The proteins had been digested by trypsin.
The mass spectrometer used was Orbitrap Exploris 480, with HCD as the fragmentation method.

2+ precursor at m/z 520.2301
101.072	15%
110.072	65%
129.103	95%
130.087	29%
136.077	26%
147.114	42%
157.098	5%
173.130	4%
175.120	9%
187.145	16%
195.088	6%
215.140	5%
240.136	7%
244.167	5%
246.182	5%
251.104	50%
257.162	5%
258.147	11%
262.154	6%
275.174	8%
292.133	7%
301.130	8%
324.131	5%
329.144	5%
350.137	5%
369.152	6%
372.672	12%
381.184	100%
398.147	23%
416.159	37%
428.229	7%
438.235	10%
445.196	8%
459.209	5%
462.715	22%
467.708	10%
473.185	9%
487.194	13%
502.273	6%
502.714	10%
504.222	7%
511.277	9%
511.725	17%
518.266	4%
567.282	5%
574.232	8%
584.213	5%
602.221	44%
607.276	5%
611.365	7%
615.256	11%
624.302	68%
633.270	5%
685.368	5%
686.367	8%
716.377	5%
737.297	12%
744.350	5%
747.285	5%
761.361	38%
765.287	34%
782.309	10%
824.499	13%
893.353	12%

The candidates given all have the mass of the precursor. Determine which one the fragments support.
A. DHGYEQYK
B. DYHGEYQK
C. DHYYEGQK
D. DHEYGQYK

(B)

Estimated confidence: 0.99
Explained peaks:
ion	m/z
y6²⁺	381.184
y1-H2O	129.103
y5	624.302
imm. H	110.072
a2	251.104
b5	602.221
y1	147.114
y6	761.361
b3	416.159
b6	765.287
y1-NH3	130.087
imm. Y	136.077
b3-H2O	398.147
y7²⁺	462.715
parent-NH3²⁺	511.725
imm. Q	101.072
int YHGE	487.194
y6-NH3²⁺	372.672
a6	737.297
b7	893.353
y2-NH3	258.147
y3	438.235
b4	473.185
y2	275.174
int YH	301.130
a5	574.232
int YQ	292.133
int HG	195.088
b5-H2O	584.213
y2-H2O	257.162
y5-NH3	607.276
int HGE	324.131
int GEY	350.137
y4	567.282
b6-H2O	747.285